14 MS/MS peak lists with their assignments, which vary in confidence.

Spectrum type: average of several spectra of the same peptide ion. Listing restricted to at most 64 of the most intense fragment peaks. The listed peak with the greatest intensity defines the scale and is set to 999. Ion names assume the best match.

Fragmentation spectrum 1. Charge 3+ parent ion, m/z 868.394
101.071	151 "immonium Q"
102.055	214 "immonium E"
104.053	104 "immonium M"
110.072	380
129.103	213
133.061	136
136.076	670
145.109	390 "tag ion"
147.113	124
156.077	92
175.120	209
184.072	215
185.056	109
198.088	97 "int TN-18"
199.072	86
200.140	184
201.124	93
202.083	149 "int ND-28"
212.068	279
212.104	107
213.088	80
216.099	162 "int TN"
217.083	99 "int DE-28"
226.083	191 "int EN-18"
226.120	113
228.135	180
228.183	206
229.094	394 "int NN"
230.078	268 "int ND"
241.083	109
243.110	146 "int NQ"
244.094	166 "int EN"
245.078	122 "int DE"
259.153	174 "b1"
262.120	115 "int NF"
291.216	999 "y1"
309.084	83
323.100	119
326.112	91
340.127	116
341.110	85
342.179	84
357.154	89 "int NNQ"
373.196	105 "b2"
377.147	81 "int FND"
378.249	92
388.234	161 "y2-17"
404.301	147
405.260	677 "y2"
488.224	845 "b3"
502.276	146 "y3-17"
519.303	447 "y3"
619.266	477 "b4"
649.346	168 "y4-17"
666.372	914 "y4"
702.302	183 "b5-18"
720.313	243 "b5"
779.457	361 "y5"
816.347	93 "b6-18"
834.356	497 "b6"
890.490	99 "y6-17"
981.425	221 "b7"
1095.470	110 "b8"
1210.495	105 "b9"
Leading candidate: [iTRAQ4plex]-NNDMTNFNDEENNQIFNNK[iTRAQ4plex]
Confidence: 0.99
Monoisotopic mass: 2602.1598 Da

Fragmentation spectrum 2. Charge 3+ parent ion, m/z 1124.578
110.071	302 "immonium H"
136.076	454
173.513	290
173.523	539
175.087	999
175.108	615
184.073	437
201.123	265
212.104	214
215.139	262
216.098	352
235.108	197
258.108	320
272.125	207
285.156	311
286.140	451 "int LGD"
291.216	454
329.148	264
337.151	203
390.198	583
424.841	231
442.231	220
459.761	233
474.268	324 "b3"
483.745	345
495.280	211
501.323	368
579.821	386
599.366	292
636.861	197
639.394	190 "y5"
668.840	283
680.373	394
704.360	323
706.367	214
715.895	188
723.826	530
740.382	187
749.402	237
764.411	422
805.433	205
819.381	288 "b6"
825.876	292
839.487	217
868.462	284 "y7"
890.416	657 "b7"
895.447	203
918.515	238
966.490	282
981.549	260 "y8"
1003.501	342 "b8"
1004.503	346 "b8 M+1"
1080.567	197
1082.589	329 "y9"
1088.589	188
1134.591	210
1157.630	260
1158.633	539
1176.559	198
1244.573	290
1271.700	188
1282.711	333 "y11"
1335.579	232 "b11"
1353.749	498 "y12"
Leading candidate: [iTRAQ4plex]-TDIC[Carbamidomethyl]QGALGDC[Carbamidomethyl]W[Oxidation]LLAAIASLTLNDTLLHR
Confidence: 0.90
Monoisotopic mass: 3370.7135 Da

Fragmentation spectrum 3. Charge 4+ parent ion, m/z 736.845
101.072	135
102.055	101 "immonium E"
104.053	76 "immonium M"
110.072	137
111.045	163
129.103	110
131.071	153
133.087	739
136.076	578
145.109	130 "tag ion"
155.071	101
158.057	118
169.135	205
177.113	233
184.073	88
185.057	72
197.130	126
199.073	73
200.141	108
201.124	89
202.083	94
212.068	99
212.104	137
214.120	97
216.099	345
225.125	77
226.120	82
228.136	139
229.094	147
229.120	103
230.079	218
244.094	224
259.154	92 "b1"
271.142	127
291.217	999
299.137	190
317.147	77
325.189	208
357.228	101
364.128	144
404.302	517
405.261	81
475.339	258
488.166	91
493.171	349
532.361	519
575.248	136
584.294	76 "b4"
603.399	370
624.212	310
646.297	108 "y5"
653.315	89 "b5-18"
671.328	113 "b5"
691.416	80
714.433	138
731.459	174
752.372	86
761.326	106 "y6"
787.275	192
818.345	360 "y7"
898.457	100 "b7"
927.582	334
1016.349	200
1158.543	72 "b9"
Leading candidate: [iTRAQ4plex]-NPNNSINMEIVNVTDNNVGDENNNR
Confidence: 0.90
Monoisotopic mass: 2943.3499 Da

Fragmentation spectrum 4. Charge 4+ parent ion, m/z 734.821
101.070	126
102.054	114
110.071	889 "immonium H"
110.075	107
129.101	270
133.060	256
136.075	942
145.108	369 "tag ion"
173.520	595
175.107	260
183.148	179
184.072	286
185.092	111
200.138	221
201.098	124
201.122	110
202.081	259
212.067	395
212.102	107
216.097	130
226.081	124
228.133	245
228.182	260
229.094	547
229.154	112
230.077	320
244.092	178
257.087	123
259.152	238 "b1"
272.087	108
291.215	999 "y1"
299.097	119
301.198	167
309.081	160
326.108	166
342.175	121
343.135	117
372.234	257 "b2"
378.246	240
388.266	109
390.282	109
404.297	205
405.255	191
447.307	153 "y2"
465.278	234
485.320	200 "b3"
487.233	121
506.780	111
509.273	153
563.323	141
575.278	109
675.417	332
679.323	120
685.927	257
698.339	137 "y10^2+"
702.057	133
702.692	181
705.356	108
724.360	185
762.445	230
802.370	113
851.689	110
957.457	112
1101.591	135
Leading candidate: [iTRAQ4plex]-NILNDDGSS[Phospho]DGNDTDVHSM[Oxidation]FDRK[iTRAQ4plex]
Confidence: 0.45
Other contenders: [iTRAQ4plex]-NILNDDGS[Phospho]SDGNDTDVHSM[Oxidation]FDRK[iTRAQ4plex] [0.40]
The fragments leave the site open.

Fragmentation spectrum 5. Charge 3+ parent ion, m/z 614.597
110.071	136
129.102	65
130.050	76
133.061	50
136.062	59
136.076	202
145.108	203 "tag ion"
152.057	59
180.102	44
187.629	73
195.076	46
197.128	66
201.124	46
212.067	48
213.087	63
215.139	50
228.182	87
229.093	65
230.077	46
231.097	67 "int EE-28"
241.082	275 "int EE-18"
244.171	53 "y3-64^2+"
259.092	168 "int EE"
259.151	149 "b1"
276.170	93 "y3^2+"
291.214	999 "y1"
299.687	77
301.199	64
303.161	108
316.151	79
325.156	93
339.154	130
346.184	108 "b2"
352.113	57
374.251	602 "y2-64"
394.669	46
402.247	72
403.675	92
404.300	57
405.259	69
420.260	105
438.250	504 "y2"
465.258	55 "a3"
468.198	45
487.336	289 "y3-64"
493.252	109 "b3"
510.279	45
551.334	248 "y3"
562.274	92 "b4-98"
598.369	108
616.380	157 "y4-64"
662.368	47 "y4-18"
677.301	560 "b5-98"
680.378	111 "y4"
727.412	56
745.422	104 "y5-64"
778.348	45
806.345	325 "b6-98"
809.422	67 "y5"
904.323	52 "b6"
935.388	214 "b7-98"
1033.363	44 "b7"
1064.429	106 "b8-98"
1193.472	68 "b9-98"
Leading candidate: [iTRAQ4plex]-NSFS[Phospho]DEEEELM[Oxidation]K[iTRAQ4plex]
Confidence: 0.98
Monoisotopic mass: 1840.7682 Da

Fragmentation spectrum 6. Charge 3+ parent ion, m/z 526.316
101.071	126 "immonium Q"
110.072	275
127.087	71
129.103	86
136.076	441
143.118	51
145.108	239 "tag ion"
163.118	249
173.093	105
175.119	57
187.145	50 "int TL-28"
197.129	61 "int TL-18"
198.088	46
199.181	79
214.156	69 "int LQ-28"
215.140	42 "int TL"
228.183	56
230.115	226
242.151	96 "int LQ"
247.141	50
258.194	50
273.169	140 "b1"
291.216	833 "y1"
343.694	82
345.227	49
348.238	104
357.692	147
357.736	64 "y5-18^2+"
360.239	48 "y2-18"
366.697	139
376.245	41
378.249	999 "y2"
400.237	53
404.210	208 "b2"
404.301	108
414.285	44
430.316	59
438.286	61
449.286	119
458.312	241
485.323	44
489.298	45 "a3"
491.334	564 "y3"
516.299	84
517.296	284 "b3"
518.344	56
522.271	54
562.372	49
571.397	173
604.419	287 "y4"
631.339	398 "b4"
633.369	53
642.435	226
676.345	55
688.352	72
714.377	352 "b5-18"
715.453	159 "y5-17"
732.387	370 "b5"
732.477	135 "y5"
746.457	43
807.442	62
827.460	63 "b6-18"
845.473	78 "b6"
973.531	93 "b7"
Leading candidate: [iTRAQ4plex]-QMLNTLQLLSK[iTRAQ4plex]
Confidence: 0.99
Monoisotopic mass: 1575.9262 Da

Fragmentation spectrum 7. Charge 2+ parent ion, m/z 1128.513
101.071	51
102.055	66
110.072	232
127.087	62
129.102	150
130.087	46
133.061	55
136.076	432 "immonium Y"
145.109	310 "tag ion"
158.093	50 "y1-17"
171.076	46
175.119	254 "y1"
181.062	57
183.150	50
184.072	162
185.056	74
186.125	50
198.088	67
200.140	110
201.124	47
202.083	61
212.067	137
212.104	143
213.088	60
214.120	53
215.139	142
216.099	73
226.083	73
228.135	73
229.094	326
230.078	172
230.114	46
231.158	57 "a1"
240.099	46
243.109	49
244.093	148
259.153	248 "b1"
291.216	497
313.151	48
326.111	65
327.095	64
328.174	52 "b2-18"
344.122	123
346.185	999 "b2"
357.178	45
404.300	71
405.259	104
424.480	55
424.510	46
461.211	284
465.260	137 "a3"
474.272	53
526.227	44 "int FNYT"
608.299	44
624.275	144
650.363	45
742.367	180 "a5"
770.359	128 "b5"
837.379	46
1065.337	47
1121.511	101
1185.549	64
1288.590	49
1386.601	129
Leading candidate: [iTRAQ4plex]-NSFNYTSNFNSNVYNGNR
Confidence: 0.60

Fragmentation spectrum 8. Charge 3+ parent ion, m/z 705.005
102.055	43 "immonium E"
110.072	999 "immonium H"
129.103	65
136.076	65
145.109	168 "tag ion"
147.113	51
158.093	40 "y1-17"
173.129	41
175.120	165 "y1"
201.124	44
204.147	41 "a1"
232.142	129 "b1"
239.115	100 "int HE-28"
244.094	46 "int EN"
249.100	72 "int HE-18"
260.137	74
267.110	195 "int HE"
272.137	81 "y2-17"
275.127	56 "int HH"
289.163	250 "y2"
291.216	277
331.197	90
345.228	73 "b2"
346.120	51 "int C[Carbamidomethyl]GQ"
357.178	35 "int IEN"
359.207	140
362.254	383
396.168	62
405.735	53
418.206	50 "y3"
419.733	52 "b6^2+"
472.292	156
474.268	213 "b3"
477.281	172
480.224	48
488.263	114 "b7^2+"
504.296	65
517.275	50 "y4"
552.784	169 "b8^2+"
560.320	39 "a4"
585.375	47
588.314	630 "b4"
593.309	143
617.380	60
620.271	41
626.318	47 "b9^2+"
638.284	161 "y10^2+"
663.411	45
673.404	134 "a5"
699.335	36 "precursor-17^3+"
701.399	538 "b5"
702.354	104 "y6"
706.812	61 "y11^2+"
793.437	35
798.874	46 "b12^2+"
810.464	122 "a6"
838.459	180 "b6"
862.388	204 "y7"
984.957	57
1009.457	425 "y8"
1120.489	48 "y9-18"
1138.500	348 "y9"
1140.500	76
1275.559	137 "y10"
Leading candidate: [iTRAQ4plex]-SIENLHHEFC[Carbamidomethyl]GQVENR
Confidence: 0.99
Monoisotopic mass: 2111.9929 Da

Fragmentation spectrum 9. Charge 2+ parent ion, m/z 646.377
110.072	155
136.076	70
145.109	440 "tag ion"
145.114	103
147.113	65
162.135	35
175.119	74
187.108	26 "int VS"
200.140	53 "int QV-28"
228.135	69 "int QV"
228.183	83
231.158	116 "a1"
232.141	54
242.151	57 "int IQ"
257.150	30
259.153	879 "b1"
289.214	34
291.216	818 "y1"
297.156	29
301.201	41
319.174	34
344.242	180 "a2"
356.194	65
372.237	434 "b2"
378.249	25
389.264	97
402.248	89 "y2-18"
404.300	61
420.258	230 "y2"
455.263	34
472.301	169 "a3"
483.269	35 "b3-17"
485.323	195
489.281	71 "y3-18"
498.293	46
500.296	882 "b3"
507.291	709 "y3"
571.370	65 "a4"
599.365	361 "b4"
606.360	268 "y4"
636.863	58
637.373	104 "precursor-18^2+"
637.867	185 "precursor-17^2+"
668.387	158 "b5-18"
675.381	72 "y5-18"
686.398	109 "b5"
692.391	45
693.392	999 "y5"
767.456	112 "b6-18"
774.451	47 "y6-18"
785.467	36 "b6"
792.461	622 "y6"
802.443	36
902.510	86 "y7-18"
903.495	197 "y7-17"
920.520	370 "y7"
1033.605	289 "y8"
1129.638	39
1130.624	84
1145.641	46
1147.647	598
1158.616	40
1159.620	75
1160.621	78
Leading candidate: [iTRAQ4plex]-NIQVSVSEK[iTRAQ4plex]
Confidence: 0.99
Monoisotopic mass: 1290.7387 Da

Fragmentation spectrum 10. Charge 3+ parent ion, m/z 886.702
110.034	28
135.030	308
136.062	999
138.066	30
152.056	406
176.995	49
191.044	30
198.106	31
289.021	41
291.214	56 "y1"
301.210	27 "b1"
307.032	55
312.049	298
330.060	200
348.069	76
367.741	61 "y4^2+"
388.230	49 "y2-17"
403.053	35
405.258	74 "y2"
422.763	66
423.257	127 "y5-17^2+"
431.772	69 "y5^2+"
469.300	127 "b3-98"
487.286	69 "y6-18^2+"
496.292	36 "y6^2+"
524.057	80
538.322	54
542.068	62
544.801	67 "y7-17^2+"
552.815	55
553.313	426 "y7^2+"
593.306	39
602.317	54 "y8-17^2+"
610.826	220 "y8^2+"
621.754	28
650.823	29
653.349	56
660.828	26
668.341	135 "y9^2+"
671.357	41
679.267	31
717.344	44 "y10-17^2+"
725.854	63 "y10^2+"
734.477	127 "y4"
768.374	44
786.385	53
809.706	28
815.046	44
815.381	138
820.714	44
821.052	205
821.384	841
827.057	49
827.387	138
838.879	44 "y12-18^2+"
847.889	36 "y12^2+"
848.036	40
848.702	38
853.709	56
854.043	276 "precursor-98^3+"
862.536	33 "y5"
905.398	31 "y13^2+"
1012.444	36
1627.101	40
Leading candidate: [iTRAQ4plex]-RVS[Phospho]S[Phospho]DDEDDDDNEQGK[iTRAQ4plex]NK[iTRAQ4plex]
Confidence: 0.99
Monoisotopic mass: 2657.0857 Da

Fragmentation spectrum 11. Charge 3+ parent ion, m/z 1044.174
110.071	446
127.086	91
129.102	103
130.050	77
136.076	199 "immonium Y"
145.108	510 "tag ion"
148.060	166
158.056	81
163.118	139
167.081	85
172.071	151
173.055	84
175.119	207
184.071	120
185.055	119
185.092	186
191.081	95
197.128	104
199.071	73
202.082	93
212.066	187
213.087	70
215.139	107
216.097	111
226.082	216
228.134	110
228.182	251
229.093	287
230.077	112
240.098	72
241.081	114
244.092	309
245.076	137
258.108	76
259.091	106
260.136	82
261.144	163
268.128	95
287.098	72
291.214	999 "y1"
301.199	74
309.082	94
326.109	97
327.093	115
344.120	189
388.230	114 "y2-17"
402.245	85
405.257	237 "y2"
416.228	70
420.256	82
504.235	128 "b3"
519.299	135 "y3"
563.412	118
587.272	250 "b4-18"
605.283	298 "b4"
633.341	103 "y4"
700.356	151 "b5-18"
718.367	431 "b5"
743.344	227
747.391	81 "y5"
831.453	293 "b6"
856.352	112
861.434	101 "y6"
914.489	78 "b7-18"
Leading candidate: [iTRAQ4plex]-MNNTIITTTTTINNNSNNYNNNNNK[iTRAQ4plex]
Confidence: 0.90
Monoisotopic mass: 3129.4989 Da

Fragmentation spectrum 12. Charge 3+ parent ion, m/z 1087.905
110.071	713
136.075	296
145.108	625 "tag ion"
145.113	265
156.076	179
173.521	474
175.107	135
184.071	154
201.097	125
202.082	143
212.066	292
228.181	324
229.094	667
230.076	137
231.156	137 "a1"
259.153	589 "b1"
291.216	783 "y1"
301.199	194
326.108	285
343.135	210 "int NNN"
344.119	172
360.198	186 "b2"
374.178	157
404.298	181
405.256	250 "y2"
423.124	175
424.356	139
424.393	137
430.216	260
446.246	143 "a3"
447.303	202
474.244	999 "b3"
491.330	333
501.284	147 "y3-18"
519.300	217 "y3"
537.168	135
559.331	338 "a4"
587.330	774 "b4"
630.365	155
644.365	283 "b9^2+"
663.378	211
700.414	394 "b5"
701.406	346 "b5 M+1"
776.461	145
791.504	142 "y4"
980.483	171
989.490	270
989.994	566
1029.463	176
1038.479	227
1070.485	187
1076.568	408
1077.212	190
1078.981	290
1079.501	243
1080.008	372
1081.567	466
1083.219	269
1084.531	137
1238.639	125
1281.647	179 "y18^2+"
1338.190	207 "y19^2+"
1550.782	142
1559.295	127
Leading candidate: [iTRAQ4plex]-NTNILSNNK[iTRAQ4plex]IEQNNNNENNK[iTRAQ4plex]NNK[iTRAQ4plex]
Confidence: 0.90
Monoisotopic mass: 3260.6945 Da

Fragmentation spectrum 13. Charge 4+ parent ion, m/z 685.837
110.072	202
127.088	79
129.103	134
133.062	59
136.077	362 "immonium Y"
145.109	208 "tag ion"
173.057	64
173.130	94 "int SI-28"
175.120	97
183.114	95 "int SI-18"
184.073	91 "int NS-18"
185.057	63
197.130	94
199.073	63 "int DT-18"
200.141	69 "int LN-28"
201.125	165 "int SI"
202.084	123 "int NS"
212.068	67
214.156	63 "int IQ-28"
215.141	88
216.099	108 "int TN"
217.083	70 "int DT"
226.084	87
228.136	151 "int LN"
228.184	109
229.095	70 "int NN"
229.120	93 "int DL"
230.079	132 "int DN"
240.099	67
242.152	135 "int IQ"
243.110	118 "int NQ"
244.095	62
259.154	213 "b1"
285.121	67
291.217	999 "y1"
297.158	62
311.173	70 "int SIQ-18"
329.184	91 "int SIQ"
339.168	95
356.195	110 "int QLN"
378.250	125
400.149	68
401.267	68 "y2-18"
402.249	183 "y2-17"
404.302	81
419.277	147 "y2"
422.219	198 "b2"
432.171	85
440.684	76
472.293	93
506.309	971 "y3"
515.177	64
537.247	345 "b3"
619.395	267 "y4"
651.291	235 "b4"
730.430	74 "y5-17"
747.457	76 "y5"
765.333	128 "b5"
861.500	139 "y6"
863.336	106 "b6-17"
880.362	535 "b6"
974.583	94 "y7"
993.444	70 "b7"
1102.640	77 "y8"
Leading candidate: [iTRAQ4plex]-NYDNNDLDDTNSIQLNQISQK[iTRAQ4plex]
Confidence: 0.99
Monoisotopic mass: 2739.3191 Da

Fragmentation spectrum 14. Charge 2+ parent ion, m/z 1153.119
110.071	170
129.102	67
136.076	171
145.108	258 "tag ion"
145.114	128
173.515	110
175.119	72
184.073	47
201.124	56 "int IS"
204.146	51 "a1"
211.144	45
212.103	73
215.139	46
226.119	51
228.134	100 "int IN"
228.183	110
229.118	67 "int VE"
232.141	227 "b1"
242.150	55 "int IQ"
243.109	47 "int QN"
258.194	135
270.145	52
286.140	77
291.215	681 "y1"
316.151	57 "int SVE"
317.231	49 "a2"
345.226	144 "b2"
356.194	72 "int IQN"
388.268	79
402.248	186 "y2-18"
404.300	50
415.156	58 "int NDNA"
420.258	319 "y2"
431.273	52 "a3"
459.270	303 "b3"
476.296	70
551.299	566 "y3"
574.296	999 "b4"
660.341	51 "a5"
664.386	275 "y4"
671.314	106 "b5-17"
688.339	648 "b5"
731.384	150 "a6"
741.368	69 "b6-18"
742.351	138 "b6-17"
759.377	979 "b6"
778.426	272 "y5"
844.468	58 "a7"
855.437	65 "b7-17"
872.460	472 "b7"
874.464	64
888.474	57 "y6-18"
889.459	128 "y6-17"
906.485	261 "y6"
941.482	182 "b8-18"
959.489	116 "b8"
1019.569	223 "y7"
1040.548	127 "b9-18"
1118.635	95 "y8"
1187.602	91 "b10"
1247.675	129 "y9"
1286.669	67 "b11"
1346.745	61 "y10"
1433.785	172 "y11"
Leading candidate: [iTRAQ4plex]-SINDNAISVEVIQNIMEK[iTRAQ4plex]
Confidence: 0.99
Monoisotopic mass: 2304.2239 Da

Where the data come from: Sample source (organism): Plasmodium falciparum. Fragmentation type: HCD.